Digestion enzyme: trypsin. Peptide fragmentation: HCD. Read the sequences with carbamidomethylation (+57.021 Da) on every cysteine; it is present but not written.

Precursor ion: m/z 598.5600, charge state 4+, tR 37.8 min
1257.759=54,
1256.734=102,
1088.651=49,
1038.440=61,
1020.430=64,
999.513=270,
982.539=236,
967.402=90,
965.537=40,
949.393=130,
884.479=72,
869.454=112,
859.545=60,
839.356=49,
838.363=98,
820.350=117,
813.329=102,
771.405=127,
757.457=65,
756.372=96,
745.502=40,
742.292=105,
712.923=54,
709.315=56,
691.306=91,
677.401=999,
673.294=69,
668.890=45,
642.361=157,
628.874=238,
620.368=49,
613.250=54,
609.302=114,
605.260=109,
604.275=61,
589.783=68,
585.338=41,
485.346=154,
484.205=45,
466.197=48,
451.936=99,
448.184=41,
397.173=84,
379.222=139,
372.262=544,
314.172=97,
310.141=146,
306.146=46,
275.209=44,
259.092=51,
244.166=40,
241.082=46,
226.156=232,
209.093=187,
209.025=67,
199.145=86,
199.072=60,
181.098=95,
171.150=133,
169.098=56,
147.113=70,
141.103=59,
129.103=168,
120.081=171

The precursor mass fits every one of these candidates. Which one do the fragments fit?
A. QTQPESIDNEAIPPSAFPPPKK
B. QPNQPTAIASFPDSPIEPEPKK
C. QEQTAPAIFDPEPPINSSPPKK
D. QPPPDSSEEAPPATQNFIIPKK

D, sequence QPPPDSSEEAPPATQNFIIPKK. Matched ions (b and y): 3 for A, 4 for B, 3 for C and 16 for D.

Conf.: 0.99
Fragment ions: 120.081 = imm F, 129.103 = y1-H2O, 141.103 = AP-CO internal, 147.113 = y1, 169.098 = AP internal, 209.093 = b2-NH3, 226.156 = PK internal, 241.082 = EE-H2O internal, 259.092 = EE internal, 275.209 = y2, 306.146 = b3-NH3, 310.141 = PPD internal, 372.262 = y3, 397.173 = PPDS internal, 451.936 = y12+++, 484.205 = PPDSS internal, 485.346 = y4, 604.275 = b6-H2O, 605.260 = b6-NH3, 609.302 = PPATQN internal, 613.250 = PPDSSE internal, 628.874 = y11++, 668.890 = y12-NH3++, 677.401 = y12++, 691.306 = b7-H2O, 709.315 = b7, 712.923 = y13++, 745.502 = y6, 820.350 = b8-H2O, 838.363 = b8, 859.545 = y7, 949.393 = b9-H2O, 967.402 = b9, 1020.430 = b10-H2O, 1038.440 = b10, 1088.651 = y9, 1256.734 = y11